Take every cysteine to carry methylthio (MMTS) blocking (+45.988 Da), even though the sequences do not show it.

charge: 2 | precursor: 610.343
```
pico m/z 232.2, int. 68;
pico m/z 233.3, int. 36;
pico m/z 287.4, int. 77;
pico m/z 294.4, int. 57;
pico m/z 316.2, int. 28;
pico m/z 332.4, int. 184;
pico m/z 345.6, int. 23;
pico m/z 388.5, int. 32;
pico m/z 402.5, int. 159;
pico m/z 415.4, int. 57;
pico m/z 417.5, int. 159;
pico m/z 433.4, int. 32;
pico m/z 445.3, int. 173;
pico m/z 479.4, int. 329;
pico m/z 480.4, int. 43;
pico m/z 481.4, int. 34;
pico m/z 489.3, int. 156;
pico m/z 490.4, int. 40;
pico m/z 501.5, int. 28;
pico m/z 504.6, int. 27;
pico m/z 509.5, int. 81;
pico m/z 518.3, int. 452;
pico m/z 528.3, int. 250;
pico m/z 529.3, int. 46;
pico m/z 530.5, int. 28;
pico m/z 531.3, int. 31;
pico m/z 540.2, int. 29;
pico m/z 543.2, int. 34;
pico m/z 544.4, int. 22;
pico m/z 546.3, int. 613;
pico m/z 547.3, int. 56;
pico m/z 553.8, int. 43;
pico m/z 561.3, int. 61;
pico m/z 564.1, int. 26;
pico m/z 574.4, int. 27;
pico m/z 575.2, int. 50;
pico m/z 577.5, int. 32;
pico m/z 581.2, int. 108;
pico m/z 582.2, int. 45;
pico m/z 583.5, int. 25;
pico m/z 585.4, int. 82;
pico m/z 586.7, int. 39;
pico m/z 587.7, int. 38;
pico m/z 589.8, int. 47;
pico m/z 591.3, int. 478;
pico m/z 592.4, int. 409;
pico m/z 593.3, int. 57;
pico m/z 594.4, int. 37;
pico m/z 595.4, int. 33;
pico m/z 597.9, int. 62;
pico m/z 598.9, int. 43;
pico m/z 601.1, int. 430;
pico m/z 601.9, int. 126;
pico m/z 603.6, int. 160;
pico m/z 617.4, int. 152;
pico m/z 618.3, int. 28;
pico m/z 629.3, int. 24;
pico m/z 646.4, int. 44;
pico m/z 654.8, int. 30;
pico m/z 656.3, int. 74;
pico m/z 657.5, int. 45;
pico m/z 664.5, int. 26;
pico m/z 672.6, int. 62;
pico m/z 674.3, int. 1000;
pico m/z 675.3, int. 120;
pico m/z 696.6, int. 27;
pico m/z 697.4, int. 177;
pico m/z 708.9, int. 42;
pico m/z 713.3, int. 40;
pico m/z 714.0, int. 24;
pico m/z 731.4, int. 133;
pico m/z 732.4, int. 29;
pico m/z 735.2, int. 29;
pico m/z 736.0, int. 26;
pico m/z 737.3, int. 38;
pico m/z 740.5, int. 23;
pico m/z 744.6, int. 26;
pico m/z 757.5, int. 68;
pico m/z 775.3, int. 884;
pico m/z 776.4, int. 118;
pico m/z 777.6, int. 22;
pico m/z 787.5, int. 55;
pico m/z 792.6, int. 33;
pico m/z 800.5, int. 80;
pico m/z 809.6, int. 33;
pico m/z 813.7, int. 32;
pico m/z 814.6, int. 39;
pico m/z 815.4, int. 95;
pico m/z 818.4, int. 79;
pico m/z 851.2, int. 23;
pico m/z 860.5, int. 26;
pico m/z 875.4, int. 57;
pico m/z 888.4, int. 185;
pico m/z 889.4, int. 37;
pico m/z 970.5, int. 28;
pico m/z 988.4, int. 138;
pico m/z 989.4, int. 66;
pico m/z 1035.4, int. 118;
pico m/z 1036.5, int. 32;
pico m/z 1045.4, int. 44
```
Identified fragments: {"y2+": 232.2, "y4+": 402.5, "y5+": 489.3, "y7+": 617.4, "y8+": 674.3, "y9+": 775.3, "y10+": 888.4, "y11+": 1035.4, "b3+": 332.4, "b4+": 445.3, "b6+": 603.6, "b8+": 731.4, "b9+": 818.4, "b10+": 875.4, "b11+": 988.4, "y11-H2O++": 509.5, "b6-H2O+": 585.4, "b8-H2O+": 713.3, "b9-H2O+": 800.5, "b11-H2O+": 970.5, "y11++ or a5+": 518.3, "b5-H2O+ or y6-H2O+": 528.3, "y6+ or b5+": 546.3, "precursor-H2O++": 601.1, "y5+ iso1": 490.4, "y7+ iso1": 618.3, "y8+ iso1": 675.3, "b8+ iso1": 732.4, "y9+ iso1": 776.4, "y10+ iso1": 889.4, "b11+ iso1": 989.4, "y11+ iso1": 1036.5}
Best match: IAFITGAGSGIGR
Conf.: 99%
Modifications: none
Chemical formula: C54H90N16O16
Intensity explained: 60%
Cleavages seen: 9 of 12
Organism: Bemisia tabaci

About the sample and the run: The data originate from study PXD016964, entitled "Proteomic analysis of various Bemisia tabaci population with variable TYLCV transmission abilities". The sample was taken from Bemisia tabaci. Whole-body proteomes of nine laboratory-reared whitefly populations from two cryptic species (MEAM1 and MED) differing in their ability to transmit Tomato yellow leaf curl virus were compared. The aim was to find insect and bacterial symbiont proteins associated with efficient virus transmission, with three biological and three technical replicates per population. The sample: material: whole adult insects; medium: cotton seedlings. Proteolysis was carried out with trypsin. The instrument used was LTQ Orbitrap Velos. Fragments were measured at unit resolution, so match them within 0.5 m/z.